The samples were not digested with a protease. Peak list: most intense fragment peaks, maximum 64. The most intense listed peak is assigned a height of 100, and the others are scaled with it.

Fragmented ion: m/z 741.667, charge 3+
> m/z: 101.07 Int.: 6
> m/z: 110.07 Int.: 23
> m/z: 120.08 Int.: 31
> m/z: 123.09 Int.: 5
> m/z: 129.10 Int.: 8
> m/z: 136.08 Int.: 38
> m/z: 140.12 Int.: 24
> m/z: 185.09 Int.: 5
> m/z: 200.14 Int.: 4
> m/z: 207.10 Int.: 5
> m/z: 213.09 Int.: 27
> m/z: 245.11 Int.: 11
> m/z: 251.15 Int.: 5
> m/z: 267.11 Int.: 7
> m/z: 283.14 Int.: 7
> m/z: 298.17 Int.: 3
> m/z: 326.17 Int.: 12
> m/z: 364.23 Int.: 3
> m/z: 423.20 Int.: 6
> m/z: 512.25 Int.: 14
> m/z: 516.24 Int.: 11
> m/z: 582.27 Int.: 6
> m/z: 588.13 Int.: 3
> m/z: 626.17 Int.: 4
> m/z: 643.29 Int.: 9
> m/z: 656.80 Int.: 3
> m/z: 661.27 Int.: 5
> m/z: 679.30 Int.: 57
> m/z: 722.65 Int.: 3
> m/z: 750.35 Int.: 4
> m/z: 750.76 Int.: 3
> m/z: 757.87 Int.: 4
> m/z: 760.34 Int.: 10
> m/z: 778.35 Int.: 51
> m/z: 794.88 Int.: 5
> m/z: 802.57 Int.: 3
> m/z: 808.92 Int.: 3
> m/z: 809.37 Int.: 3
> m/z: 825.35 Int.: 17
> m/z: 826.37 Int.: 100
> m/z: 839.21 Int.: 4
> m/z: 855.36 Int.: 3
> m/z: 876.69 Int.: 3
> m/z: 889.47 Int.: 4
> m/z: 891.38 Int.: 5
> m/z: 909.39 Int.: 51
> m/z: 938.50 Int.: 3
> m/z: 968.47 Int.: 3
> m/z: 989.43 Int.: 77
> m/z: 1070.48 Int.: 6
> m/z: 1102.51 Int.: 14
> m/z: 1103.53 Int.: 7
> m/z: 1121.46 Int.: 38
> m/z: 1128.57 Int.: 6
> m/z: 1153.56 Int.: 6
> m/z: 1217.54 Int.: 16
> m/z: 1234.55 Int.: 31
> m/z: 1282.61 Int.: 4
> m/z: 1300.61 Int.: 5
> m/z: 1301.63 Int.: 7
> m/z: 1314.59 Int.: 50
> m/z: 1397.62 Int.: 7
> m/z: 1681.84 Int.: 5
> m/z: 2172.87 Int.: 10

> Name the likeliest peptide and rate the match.
EHPWEVMPDLYFYRDPE 99%

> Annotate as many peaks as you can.
ion	m/z
y(6)	826.37
y(7)	989.43
y(5)	679.30
b(7)	909.39
b(6)	778.35
y(10)	1314.59
imm. Y	136.08
b(9)	1121.46
b(10)	1234.55
imm. F	120.08
PD internal	213.09
imm. H	110.07
y(9)	1217.54
PWEV internal	512.25
y(8)	1102.51
PDL internal	326.17
y(2)	245.11
y(4)	516.24
b(6)-H2O	760.34
PWEVM internal	643.29
b(11)	1397.62
b(2)	267.11
FYRD internal	582.27
b(7)-H2O	891.38
PD-CO internal	185.09
b(5)-H2O	661.27
a(6)	750.35